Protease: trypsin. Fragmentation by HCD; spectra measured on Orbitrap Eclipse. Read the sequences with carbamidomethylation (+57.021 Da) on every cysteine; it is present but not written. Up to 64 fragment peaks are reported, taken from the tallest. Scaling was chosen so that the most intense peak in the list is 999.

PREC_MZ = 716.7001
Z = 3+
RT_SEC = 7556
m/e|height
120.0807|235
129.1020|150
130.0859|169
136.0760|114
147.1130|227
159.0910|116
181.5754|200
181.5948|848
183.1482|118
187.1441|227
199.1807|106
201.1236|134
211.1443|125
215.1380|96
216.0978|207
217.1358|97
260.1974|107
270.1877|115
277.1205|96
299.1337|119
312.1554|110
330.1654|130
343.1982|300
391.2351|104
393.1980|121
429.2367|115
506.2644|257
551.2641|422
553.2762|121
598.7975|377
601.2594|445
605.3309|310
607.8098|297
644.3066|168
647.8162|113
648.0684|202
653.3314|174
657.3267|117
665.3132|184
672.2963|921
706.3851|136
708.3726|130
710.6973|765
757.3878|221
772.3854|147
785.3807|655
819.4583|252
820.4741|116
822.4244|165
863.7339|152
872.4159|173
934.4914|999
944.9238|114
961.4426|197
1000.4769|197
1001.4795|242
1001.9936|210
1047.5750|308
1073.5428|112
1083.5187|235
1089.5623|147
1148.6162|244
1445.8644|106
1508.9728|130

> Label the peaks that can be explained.
mz,ion
129.1020,y1-18
130.0859,y1-17
147.1130,y1
187.1441,internal-TI-28
201.1236,internal-IS
215.1380,internal-TI
216.0978,internal-SQ
260.1974,y2
312.1554,internal-TID-18
330.1654,internal-TID
343.1982,internal-QTI
391.2351,y3
393.1980,b7(2+)
429.2367,internal-DTIV
506.2644,y4
551.2641,b10(2+)
598.7975,b11-18(2+)
601.2594,b5
605.3309,y5
607.8098,b11(2+)
665.3132,b12(2+)
672.2963,b6
710.6973,parent-18(3+)
757.3878,a7
772.3854,b14(2+)
785.3807,b7
819.4583,y7
872.4159,b8
934.4914,y8
1000.4769,b9
1001.4795,b18(2+)
1047.5750,y9
1083.5187,b10-18
1148.6162,y10

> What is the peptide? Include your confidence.
RDAEEAISQTIDTIVDMIK (confidence 98%)

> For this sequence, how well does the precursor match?
+0.2 ppm, based on a calculated m/z of 716.6999.

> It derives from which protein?
Collagen alpha-1(VI) chain (COL6A1, P12109), residues 222 to 240.

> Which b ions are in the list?
b5, b6, b7, b8, b9, b10, b11, b12, b14 and b18.

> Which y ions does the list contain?
y1, y2, y3, y4, y5, y7, y8, y9 and y10.